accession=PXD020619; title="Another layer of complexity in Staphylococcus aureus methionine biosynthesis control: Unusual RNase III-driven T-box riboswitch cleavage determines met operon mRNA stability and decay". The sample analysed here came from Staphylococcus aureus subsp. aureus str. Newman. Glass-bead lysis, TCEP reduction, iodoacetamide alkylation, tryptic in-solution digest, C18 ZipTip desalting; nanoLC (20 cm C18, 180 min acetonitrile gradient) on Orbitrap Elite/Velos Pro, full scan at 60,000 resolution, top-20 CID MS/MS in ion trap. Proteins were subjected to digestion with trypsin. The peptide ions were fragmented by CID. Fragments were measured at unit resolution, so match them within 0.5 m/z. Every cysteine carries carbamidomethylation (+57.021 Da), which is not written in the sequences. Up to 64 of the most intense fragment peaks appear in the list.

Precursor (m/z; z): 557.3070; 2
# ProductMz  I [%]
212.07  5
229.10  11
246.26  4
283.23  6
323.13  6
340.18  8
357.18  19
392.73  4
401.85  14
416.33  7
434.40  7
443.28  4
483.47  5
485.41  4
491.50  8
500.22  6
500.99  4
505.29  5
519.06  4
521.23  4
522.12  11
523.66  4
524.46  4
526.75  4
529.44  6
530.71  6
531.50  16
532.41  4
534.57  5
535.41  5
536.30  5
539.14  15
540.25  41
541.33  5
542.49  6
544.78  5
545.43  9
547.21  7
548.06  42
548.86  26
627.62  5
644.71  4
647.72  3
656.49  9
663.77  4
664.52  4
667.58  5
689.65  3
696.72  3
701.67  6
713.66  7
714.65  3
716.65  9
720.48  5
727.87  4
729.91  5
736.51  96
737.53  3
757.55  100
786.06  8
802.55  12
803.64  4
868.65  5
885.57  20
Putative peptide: NNQPLMAVVK [98%]
Mods: none; Chemical formula: C48H84N14O14S; Intensity explained: 31%; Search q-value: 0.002; Protein: Alanine racemase 2 (alr2, P63482); Residues: 21-30; Measured neutral mass: 1112.599 Da
Ions assigned:
212.07	b2-NH3
229.10	b2
246.26	y2
340.18	b3-NH3
357.18	b3
416.33	y4
548.06	prec-H2O 2+
757.55	y7
885.57	y8